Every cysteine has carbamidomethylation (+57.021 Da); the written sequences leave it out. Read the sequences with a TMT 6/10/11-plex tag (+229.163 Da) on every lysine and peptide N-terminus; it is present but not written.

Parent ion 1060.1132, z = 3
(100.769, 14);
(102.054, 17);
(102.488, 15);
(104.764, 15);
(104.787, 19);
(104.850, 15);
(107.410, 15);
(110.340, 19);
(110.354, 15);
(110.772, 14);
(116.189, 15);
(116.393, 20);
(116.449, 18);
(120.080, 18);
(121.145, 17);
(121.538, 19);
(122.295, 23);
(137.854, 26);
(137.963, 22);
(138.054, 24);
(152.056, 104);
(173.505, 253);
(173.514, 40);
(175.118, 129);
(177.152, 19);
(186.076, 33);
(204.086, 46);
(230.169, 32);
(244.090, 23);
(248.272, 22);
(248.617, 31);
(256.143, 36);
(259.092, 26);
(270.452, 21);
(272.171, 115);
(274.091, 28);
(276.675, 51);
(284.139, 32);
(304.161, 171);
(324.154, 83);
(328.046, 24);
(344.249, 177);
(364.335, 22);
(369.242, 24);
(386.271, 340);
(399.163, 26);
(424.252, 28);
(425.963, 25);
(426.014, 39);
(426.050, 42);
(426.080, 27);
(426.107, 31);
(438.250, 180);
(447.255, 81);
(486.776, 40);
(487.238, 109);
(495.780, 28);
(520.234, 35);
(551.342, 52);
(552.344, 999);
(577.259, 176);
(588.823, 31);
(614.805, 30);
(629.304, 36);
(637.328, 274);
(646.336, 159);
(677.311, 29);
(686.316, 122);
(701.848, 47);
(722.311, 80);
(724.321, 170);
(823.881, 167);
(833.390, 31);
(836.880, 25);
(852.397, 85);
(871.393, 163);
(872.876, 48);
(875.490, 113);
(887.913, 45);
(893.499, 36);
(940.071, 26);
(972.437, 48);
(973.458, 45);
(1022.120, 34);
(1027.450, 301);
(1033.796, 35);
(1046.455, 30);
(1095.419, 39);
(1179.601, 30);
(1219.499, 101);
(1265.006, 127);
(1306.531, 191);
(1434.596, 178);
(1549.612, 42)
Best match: RPS(ph)PPEPWDEEDGASCSTFFGSEER [99%]
Modifications: phosphorylation on S3
Calculated monoisotopic mass: 3177.3226 Da
Mass error: -1.5 ppm
Matched intensity: 69%
Backbone bonds with an ion: 15 of 24
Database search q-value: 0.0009
Protein's organism: Homo sapiens
Measured neutral mass: 3177.318 Da
Residues the ladder does not order: P2-S3, P4-E6, P7-D9, G13-A14, C16-S17, S22-E23
Labelled peaks: y1 (175.118), y2 (304.161), y4 (520.234), y5 (577.259), y6 (724.321), y7 (871.393), y8 (972.437), y10 (1219.499), y11 (1306.531), y13 (1434.596), y14 (1549.612), y22 2+ (1265.006), b1 (386.271), b6 (973.458), b6 2+ (487.238), b9 2+ (686.316), b12 2+ (872.876), b3-H3PO4 (552.344), b3-H3PO4 2+ (276.675), b6-H3PO4 (875.490), b6-H3PO4 2+ (438.250), b7-H3PO4 2+ (486.776), b9-H3PO4 2+ (637.328), b9-H2O 2+ (677.311), b10-H3PO4 2+ (701.848), b12-H3PO4 2+ (823.881), b13-H3PO4 2+ (852.397), b14-H3PO4 2+ (887.913), p-H3PO4 3+ (1027.450), DGA internal (244.090), PW-CO internal (256.143), EE internal (259.092), PW internal (284.139), PPE internal (324.154), PWD internal (399.163), PPEPWD internal (722.311), imm E (102.054), imm F (120.080), intact tag (230.169)

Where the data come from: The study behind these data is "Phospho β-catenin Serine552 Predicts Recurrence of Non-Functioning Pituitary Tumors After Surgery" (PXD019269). The sample material stems from Homo sapiens. Recorded for this sample: material: pituitary tumour tissue; clinical group: non-functioning pituitary tumour; extract: TiO2 phosphopeptide enrichment; tmt channels: non-invasive/non-recurrent (126), invasive (127, 129), recurrent (130); fraction: bRPLC fraction 3. Digestion was done with trypsin. Instrument and fragmentation method: LTQ Orbitrap, HCD.